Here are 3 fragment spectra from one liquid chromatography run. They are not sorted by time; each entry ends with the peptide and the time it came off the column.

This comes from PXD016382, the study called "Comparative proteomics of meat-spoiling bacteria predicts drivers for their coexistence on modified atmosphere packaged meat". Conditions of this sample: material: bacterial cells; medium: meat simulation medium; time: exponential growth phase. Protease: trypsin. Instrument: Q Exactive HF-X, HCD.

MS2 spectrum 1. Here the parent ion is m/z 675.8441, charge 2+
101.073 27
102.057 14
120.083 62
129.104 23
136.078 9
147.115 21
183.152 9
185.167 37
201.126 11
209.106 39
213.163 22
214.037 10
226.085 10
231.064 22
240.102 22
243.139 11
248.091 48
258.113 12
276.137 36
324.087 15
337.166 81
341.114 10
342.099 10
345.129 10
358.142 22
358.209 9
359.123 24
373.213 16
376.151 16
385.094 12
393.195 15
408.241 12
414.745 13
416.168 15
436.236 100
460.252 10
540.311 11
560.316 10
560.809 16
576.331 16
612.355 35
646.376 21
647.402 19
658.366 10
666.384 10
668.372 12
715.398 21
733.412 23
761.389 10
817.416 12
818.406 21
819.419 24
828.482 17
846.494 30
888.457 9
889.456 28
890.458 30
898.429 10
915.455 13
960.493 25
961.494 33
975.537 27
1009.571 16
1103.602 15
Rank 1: AHQVPLSLEQND
Confidence: very strong, 99%
Not ruled out: none found
Peak labels:
101.073,imm. Q
102.057,imm. E
209.106,b2
231.064,y2-NH3
248.091,y2
337.166,b3
358.142,y3-H2O
359.123,y3-NH3
376.151,y3
408.241,a4
414.745,b8-H2O++
436.236,b4
540.311,internal PLSLE
646.376,b6
668.372,internal PLSLEQ
715.398,b7-H2O
733.412,b7
818.406,y7
828.482,b8-H2O
846.494,b8
898.429,y8-NH3
915.455,y8
975.537,b9
1103.602,b10
Elution time: 40.9 minutes

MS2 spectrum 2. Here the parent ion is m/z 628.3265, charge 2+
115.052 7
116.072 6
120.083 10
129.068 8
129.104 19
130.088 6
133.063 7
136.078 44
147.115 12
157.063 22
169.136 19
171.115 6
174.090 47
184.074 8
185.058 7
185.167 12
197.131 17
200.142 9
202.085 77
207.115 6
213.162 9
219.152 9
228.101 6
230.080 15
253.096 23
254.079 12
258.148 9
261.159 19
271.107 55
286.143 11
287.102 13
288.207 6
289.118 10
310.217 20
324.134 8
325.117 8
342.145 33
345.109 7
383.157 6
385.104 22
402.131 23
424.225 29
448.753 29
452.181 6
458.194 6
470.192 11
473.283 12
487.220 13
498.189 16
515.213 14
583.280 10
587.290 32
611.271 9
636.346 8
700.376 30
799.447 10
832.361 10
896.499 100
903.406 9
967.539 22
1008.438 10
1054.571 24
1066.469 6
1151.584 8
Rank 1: NSSAPVLYYNK
Confidence: very strong, 99%
Not ruled out: none found
Peak labels:
129.104,y1-H2O
130.088,y1-NH3
136.078,imm. Y
147.115,y1
169.136,internal PV-CO
174.090,a2
184.074,b2-H2O
185.058,b2-NH3
185.167,internal VL-CO
197.131,internal PV
202.085,b2
213.162,internal VL
261.159,y2
271.107,b3-H2O
289.118,b3
310.217,internal PVL
342.145,b4-H2O
424.225,y3
448.753,y7++
473.283,internal PVLY
587.290,y4
636.346,internal PVLYY
700.376,y5
799.447,y6
896.499,y7
967.539,y8
1054.571,y9
Elution time: 38.6 minutes

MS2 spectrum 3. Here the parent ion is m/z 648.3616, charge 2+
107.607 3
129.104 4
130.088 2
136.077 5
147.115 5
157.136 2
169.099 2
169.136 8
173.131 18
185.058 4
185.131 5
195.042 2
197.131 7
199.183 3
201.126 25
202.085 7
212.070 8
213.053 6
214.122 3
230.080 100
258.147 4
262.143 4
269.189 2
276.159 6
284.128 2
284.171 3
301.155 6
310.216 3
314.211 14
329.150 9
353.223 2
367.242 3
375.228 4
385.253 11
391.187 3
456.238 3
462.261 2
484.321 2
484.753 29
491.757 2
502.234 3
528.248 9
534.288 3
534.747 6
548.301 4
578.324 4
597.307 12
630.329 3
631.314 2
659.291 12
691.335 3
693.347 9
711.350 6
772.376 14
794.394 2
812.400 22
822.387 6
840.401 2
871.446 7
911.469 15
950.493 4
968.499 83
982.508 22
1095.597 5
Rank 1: SLIAVTNPDTHK
Confidence: very strong, 99%
Not ruled out: none found
Peak labels:
129.104,y1-H2O
130.088,y1-NH3
147.115,y1
173.131,a2
201.126,b2
314.211,b3
367.242,b4-H2O
385.253,b4
456.238,y8++
484.321,b5
491.757,y9++
548.301,y10++
597.307,y5
693.347,y6-H2O
711.350,y6
794.394,y7-H2O
812.400,y7
911.469,y8
982.508,y9
1095.597,y10
Elution time: 36.9 minutes